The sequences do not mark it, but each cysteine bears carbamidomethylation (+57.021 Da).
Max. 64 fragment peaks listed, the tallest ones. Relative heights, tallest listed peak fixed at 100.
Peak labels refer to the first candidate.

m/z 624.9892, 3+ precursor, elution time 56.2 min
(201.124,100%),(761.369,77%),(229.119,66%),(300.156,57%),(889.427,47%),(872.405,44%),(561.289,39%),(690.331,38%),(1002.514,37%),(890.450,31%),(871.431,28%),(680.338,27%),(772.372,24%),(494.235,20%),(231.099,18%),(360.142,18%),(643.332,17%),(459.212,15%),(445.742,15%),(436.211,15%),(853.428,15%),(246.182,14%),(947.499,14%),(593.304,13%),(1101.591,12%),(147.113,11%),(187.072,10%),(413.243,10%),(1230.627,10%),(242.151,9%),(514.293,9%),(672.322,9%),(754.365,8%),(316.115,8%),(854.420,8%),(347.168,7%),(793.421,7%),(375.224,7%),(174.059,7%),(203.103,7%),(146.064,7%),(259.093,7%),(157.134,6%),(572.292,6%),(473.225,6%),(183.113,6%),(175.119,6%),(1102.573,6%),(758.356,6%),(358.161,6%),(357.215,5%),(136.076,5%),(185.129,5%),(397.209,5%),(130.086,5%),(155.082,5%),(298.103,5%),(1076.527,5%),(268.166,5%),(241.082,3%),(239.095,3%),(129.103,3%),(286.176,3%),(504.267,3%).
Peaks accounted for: 147.113: y1 | 246.182: y2 | 375.224: y3 | 504.267: y4 | 561.289: y5 | 690.331: y6 | 761.369: y7 | 889.427: y8 | 1002.514: y9 | 1101.591: y10 | 1230.627: y11 | 680.338: y12 2+ | 229.119: b2 | 300.156: b3 | 413.243: b4 | 514.293: b5 | 643.332: b6 | 772.372: b7 | 129.103: y1-H2O | 130.086: y1-NH3 | 357.215: y3-H2O | 672.322: y6-H2O | 872.405: y8-NH3 | 436.211: y8-H2O 2+ | 754.365: b7-H2O | 853.428: b8-H2O | 201.124: a2 | 157.134: LA-CO internal | 185.129: LA internal | 187.072: EG internal | 203.103: TE-CO internal | 231.099: TE internal | 241.082: EE-H2O internal | 242.151: IQ internal | 259.093: EE internal | 268.166: ALT-H2O internal | 286.176: ALT internal | 298.103: EGE-H2O internal | 316.115: EGE internal | 358.161: EEV internal | 360.142: TEE internal | 459.212: TEEV internal | 473.225: LTEE internal
Peptide call: DLALTEEVIQAEGEEVK
Probability: 99%
Modifications: none
Elemental formula: C80H133N19O32
Calculated mass: 1871.9364 Da
Error: +5.0 ppm
Matched intensity: 80%
Source protein: Proteoglycan 3 (PRG3, Q9Y2Y8)
Protein positions: 49-65
Stretches of unproven order: D1-L2

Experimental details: The sample was sourced from Homo sapiens. Cleaved with trypsin. Peptides were fragmented with HCD.